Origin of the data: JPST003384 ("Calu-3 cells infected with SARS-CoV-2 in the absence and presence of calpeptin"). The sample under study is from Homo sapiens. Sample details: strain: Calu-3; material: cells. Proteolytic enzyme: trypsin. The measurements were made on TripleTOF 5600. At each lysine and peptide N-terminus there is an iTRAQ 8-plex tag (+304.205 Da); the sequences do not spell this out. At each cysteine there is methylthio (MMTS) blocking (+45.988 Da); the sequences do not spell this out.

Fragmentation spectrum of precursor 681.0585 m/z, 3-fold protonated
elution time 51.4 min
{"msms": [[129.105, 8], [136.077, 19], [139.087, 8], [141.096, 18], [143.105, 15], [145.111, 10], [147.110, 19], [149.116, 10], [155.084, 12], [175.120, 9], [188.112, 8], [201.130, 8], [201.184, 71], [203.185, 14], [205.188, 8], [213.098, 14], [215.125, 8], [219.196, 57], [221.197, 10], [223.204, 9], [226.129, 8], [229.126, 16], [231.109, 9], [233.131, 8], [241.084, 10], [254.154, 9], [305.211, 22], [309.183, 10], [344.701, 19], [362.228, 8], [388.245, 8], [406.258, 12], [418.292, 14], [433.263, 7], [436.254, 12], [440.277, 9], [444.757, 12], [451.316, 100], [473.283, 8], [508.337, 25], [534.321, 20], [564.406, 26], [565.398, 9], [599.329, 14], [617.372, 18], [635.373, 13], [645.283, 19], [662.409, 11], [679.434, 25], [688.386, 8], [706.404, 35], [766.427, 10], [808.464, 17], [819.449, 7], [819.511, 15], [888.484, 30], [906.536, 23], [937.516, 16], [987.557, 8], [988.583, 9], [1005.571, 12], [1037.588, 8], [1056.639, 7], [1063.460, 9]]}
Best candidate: TQTAISVVEEDLK
Confidence: 99%
Modifications: only the fixed ones | Formula: C75[13C]14H153N21[15N]2O30 | Protein: Transport and Golgi organization protein 1 homolog (MIA3, Q5JRA6) | Species: Homo sapiens | Order not fixed by the main ion series: I5-S6
Identified fragments:
- 305.211: cleaved tag
- 406.258: b1
- 451.316: y1
- 534.321: b2
- 564.406: y2
- 635.373: b3
- 662.409: y3-NH3
- 679.434: y3
- 688.386: b4-H2O
- 706.404: b4
- 808.464: y4
- 906.536: b6
- 937.516: y5
- 1005.571: b7